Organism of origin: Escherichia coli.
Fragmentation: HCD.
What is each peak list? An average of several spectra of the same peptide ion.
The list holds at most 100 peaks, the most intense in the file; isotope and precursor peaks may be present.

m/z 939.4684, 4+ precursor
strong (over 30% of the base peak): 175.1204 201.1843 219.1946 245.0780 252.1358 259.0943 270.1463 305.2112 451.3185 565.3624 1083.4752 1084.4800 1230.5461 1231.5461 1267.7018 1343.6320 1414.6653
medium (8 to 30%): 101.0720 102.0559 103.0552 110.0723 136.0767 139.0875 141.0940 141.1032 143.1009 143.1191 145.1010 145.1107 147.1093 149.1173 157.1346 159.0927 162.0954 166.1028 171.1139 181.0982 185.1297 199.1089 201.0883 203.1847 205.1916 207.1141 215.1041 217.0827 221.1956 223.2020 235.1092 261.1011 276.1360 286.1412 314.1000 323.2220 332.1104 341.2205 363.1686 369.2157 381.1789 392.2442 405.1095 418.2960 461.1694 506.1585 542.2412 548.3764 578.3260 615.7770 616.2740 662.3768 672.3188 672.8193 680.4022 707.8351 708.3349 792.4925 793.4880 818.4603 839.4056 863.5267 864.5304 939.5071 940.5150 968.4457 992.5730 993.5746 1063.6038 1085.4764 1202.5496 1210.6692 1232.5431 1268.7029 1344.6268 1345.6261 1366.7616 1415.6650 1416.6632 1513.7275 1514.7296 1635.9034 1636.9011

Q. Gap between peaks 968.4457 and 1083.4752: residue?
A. Observed difference: 115.0295. Matching residue: aspartate (D). Residue mass: 115.0269.

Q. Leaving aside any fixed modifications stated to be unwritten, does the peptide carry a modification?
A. Yes, it carries an iTRAQ 8-plex tag on the N-terminus, carbamidomethylation on C4 and an iTRAQ 8-plex tag on K28.

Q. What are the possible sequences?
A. [iTRAQ8plex]-SWTC[Carbamidomethyl]EDFLAVDESFQPTAVGFAEALNNK[iTRAQ8plex], probability 99%

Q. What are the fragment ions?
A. 101.0720 imm Q | 102.0559 imm E | 159.0927 imm W | 252.1358 internal PTA-H2O | 270.1463 internal PTA | 276.1360 internal GFA | 286.1412 internal AVD | 305.2112 whole tag | 314.1000 internal DES-H2O | 332.1104 internal DES | 363.1686 internal SFQ | 369.2157 internal PTAV | 392.2442 b1 | 405.1095 internal C[Carbamidomethyl]ED | 451.3185 y1 | 506.1585 internal TC[Carbamidomethyl]ED | 565.3624 y2 | 578.3260 b2 | 662.3768 y3-NH3 | 792.4925 y4 | 793.4880 y4 M+1 | 818.4603 y13²⁺ | 839.4056 b4 | 863.5267 y5 | 864.5304 y5 M+1 | 968.4457 b5 | 992.5730 y6 | 993.5746 y6 M+1 | 1063.6038 y7 | 1083.4752 b6 | 1084.4800 b6 M+1 | 1085.4764 b6 M+2 | 1202.5496 a7 | 1210.6692 y8 | 1230.5461 b7 | 1231.5461 b7 M+1 | 1232.5431 b7 M+2 | 1267.7018 y9 | 1268.7029 y9 M+1 | 1343.6320 b8 | 1344.6268 b8 M+1 | 1345.6261 b8 M+2 | 1366.7616 y10 | 1414.6653 b9 | 1415.6650 b9 M+1 | 1416.6632 b9 M+2 | 1513.7275 b10 | 1514.7296 b10 M+1 | 1635.9034 y13 | 1636.9011 y13 M+1

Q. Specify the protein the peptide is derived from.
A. Acid stress chaperone HdeA (hdeA, P0AES9), residues 36 to 63.

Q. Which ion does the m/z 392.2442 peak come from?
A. The peak at m/z 392.2442 belongs to b1, i.e. the first residue (S), charge 1+.

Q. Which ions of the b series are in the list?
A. b1, b2, b4, b5, b6, b7, b8, b9 and b10.